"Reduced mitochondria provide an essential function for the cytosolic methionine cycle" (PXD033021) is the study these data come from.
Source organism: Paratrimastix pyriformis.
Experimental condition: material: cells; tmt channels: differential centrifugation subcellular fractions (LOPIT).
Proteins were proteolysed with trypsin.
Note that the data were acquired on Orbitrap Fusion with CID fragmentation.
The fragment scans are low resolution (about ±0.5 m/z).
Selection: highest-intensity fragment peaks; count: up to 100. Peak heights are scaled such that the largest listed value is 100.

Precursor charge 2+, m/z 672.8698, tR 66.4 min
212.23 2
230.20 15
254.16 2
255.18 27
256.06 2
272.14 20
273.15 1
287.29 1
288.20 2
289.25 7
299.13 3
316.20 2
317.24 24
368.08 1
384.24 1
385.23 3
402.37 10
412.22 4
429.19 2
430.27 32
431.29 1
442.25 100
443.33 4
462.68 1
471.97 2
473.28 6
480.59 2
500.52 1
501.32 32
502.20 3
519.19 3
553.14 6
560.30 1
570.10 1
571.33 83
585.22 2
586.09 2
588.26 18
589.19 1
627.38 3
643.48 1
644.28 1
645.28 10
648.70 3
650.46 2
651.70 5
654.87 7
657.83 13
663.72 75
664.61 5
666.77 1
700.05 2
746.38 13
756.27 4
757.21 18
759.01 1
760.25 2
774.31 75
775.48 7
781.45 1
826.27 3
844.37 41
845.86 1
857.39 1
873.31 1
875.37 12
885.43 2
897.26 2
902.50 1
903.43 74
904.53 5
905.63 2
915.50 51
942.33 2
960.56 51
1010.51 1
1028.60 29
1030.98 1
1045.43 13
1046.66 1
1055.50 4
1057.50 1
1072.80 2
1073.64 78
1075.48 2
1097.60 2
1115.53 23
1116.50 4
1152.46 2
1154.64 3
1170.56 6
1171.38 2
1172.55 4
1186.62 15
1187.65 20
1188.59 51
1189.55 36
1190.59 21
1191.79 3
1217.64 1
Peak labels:
272.14  y2+
385.23  y3+
442.25  y4+
571.33  y5+
757.21  y7+
844.37  y8+
915.50  y9+
1028.60  y10+
317.24  b1+
430.27  b2+
501.32  b3+
588.26  b4+
645.28  b5+
774.31  b6+
903.43  b7+
960.56  b8+
1073.64  b9+
1170.56  b10+
255.18  y2-NH3+
412.22  b2-H2O+
627.38  b5-H2O+
885.43  b7-H2O+
1055.50  b9-H2O+
289.25  a1+
402.37  a2+
473.28  a3+
746.38  a6+
875.37  a7+
663.72  precursor-H2O++
431.29  b2+ isotope
443.33  y4+ isotope
502.20  b3+ isotope
589.19  b4+ isotope
775.48  b6+ isotope
904.53  b7+ isotope
1171.38  b10+ isotope
First choice: [TMT6plex]-SLASGEEGIPR
P(correct): 0.99
PTMs: a TMT 6/10/11-plex tag on the N-terminus; Mass error: +0.2 ppm; Explained intensity: 74%; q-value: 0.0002; Protein match: Uncharacterized protein (PAPYR_4716, A0ABQ8UPZ4); Protein positions: 175-185; Taxon: Paratrimastix pyriformis; Measured neutral mass: 1343.725 Da